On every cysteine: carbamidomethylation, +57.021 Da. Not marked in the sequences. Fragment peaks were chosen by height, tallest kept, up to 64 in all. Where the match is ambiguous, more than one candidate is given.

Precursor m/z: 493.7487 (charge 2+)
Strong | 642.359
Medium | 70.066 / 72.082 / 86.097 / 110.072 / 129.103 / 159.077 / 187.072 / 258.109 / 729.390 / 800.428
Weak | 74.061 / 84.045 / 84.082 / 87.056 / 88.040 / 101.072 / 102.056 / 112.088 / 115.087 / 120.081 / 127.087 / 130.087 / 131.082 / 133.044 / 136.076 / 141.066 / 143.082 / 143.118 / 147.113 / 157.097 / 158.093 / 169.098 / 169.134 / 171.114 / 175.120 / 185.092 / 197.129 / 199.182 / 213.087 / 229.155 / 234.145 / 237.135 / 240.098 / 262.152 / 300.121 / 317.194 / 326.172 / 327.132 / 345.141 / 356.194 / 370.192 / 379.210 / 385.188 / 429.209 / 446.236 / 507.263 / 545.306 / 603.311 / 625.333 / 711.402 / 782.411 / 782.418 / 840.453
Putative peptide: DAASPVEAAR
Reliability: 0.99
Also possible: nothing close
PTMs: none | Chemical formula: C40H67N13O16 | Bond coverage: 7 of 9 | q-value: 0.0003 | Measured neutral mass: 985.483 Da
Fragment matches: 70.066 [P immonium], 72.082 [V immonium], 84.045 [E-H2O immonium], 88.040 [a1], 102.056 [E immonium], 112.088 [R-NH3 immonium], 115.087 [int(AA-CO)], 143.082 [int(AA)], 157.097 [int(SP-CO)], 158.093 [y1-NH3], 159.077 [a2], 169.134 [int(PV-CO)], 175.120 [y1], 185.092 [int(SP)], 187.072 [b2], 197.129 [int(PV)], 240.098 [b3-H2O], 258.109 [b3], 317.194 [y3], 326.172 [int(PVE)], 327.132 [b4-H2O], 345.141 [b4], 356.194 [y7-H2O++], 429.209 [y4-NH3], 446.236 [y4], 545.306 [y5], 625.333 [y6-NH3], 642.359 [y6], 729.390 [y7], 782.418 [y8-H2O], 800.428 [y8]

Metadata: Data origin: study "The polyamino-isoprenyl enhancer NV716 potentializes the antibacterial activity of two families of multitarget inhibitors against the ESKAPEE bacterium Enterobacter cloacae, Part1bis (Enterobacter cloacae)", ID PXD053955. Biological source: Enterobacter cloacae. Sample details: strain: ATCC 23355; material: cell lysate; extract: streptavidin enrichment of click-labelled proteins. Digested with trypsin. Instrument | Q Exactive Plus. Processing: isotope clusters collapsed and converted to charge 1; other peaks left as measured.